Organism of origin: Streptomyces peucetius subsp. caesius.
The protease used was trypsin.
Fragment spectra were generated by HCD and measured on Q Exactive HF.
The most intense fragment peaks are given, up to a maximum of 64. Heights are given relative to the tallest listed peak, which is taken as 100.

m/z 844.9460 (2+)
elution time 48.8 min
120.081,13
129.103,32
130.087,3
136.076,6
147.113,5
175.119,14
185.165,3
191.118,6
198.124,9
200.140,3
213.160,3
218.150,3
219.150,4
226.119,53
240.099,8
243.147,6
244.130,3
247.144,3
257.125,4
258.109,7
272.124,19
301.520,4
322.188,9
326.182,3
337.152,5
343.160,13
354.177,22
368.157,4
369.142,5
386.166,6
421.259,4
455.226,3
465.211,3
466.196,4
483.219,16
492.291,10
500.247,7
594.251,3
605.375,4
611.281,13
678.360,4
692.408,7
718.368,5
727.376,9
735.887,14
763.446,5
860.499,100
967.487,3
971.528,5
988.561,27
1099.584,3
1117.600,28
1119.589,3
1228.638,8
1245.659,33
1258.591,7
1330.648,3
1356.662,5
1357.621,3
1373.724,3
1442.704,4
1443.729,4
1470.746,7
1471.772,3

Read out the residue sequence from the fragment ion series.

Since the precursor at m/z 844.9460 has charge 2+, its neutral mass is 1687.877 Da.

y ladder (C-terminus first), start = water + proton (19.018):
y1 175.119: +156.101 = R
y2 322.188: +147.069 = F
y3 421.259: +99.071 = V
y4 492.291: +71.032 = A
y5 605.375: +113.084 = L/I
y6 692.408: +87.033 = S
y7 763.446: +71.038 = A
y8 860.499: +97.053 = P
y9 988.561: +128.062 = Q
y10 1117.600: +129.039 = E
y11 1245.659: +128.059 = Q
y12 1373.724: +128.065 = Q
Remainder from the last y ion to MH+: 315.16 = unidentified residues

Combined: {315.16}QQEQPASLAVFR. These steps give only the mass of each gap. I and L are not distinguished.

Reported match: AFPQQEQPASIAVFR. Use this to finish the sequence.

315.16 Da is AFP, whose residues add up to 315.158.
The whole peptide comes to 1687.868 Da, against 1687.877 measured.

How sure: high, 99%
Ion assignments: y8 at 860.499 | internal-PQ at 226.119 | y11 at 1245.659 | y10 at 1117.600 | y9 at 988.561 | internal-PQQ at 354.177 | internal-PQQE at 483.219 | y1 at 175.119 | y13(2+) at 735.887 | internal-PQQEQ at 611.281 | Imm-F at 120.081 | y4 at 492.291 | internal-PQ-CO at 198.124 | y2 at 322.188 | y13-NH3(2+) at 727.376 | y11-NH3 at 1228.638 | internal-QE-H2O at 240.099 | internal-QE at 258.109 | y6 at 692.408 | internal-QQE at 386.166 | a2 at 191.118 | y9-NH3 at 971.528 | y7 at 763.446 | y3 at 421.259 | internal-QQE-H2O at 368.157 | y5 at 605.375 | internal-QQ at 257.125 | internal-VF-CO at 219.150 | y12-H2O(2+) at 678.360 | y12 at 1373.724 | y10-H2O at 1099.584 | internal-VF at 247.144